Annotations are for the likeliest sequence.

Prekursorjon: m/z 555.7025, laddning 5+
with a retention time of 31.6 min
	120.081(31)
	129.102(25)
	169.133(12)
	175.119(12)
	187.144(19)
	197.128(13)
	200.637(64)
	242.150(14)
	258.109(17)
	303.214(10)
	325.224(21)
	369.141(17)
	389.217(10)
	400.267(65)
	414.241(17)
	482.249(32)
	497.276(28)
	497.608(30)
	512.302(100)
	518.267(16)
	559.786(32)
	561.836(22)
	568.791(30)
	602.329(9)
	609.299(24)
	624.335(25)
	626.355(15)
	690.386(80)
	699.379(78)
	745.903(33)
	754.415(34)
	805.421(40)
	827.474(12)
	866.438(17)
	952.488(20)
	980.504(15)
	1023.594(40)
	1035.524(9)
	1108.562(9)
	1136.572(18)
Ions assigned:
- y1 +R, 175.119
- y2 +K, 303.214
- y3 +P, 400.267
- y3²⁺, 200.637
- y5 +SD, 602.329
- y6 +P, 699.379
- y7 +K, 827.474
- y7²⁺, 414.241
- y9 +PV, 1023.594
- y9²⁺, 512.302
- y10²⁺ +V, 561.836
- y11²⁺ +E, 626.355
- y13²⁺ +GA, 690.386
- y14²⁺ +Q, 754.415
- b2 +LQ, 242.150
- b5 +EHT, 609.299
- b7 +PV, 805.421
- b8 +F, 952.488
- y14-NH3²⁺, 745.903
- b9-H2O, 1035.524
- b9-H2O²⁺, 518.267
- b10-H2O, 1136.572
- b10-H2O²⁺, 568.791
- int(PV-CO), 169.133
- int(PV), 197.128
- int(QE), 258.109
- int(PVK), 325.224
- int(PVKPSD), 624.335
- imm F, 120.081
Likeliest peptide: LQEHTPVFTTIQGAEVPVKPSDPKR [99%]
Mods: none | Formula: C124H200N34O38 | Monoisotopic mass: 2773.4763 Da | Precursor mass error: -0.1 ppm | Backbone bonds with an ion: 15 of 24 | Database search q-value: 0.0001 | Organism: Prevotella intermedia

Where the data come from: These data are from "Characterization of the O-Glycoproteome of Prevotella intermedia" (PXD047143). The sample material stems from Prevotella intermedia ATCC 25611 = DSM 20706. The sample: strain: ATCC 25611. For digestion, trypsin was used. Acquisition was done on Orbitrap Fusion Lumos.